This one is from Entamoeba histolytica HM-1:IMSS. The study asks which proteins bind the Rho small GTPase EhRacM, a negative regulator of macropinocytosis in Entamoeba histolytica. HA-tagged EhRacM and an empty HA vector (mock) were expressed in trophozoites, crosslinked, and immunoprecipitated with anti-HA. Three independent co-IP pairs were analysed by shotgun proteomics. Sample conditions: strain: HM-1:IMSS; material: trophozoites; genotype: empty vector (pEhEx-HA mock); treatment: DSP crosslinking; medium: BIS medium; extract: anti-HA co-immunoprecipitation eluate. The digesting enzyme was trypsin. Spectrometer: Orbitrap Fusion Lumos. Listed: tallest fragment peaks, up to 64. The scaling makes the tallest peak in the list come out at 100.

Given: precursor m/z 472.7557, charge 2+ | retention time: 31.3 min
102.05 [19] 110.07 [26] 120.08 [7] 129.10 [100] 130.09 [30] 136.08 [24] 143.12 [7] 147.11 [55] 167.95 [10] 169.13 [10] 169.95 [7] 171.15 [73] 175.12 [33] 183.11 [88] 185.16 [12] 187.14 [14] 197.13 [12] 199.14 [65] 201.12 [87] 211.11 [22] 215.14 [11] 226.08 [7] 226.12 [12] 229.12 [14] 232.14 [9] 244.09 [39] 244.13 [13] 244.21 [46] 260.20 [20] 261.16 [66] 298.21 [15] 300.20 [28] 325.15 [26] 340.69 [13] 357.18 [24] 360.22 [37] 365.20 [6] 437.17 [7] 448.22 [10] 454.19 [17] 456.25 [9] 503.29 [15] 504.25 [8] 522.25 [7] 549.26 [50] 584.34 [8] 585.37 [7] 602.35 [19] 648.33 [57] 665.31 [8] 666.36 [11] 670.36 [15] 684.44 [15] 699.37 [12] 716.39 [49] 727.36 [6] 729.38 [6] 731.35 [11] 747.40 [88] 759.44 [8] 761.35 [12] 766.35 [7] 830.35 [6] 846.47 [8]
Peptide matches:
- EVNELVNK, confident, 99%
Formula: C40H69N11O15; Precursor mass error: -0.6 ppm; Share of listed intensity explained: 39%; Bonds covered: 5 of 7; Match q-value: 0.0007; From protein: Uncharacterized protein (EHI_095200, C4M4T2); Location: 422-429; Protein's organism: Entamoeba histolytica; Measured neutral mass: 943.497 Da; Order not fixed by the main ion series: E1-V2, E4-L5
Fragment annotation: 147.11 = y(1) +K; 261.16 = y(2) +N; 360.22 = y(3) +V; 602.35 = y(5) +EL; 716.39 = y(6) +N; 229.12 = b(2) +EV; 129.10 = y(1)-H2O; 130.09 = y(1)-NH3; 244.13 = y(2)-NH3; 584.34 = y(5)-H2O; 699.37 = y(6)-NH3; 211.11 = b(2)-H2O; 325.15 = b(3)-H2O; 454.19 = b(4)-H2O; 102.05 = a(1); 201.12 = a(2); 357.18 = int. NEL; 456.25 = int. VNEL